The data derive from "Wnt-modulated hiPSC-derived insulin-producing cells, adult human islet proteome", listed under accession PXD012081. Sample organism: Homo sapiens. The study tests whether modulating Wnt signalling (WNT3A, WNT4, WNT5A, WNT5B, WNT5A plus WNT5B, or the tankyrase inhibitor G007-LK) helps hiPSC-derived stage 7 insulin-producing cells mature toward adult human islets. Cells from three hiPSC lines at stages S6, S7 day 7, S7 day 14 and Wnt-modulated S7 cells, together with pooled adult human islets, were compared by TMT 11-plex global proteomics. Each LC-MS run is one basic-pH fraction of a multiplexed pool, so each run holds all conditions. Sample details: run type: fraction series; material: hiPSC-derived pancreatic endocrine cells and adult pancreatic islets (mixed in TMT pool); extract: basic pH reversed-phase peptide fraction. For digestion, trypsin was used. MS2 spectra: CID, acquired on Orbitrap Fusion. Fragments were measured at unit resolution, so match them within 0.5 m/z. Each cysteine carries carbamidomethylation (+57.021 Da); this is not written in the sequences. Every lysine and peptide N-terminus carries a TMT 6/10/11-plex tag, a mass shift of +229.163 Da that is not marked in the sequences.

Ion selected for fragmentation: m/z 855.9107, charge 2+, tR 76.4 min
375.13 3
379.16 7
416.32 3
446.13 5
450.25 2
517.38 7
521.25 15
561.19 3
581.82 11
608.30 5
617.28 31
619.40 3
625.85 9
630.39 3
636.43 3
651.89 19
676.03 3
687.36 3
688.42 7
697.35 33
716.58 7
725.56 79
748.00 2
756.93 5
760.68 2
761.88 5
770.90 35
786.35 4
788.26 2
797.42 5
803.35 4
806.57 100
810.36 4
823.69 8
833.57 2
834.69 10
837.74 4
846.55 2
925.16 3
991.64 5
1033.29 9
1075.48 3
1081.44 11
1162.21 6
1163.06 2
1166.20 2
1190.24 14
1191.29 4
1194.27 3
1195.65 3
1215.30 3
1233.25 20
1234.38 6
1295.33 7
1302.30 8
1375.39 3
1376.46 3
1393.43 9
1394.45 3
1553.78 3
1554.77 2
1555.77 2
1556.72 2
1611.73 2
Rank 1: WTIGVCEDSVCR
Reliability: 90%
Other candidates: nothing close
Chemical formula: C69[13C]4H116N19[15N]O23S2
Precursor mass error: +0.0 ppm
Explained intensity: 9%
Cleavages seen: 6 of 11
Species: Homo sapiens
Order not shown by the fragments: W1-T2, C6-E7, S9-R12
Peak labels: 517.38 b2, 521.25 y4, 619.40 y5-NH3, 630.39 b3, 636.43 y5, 687.36 b4, 786.35 b5, 1075.48 b7, 1081.44 y9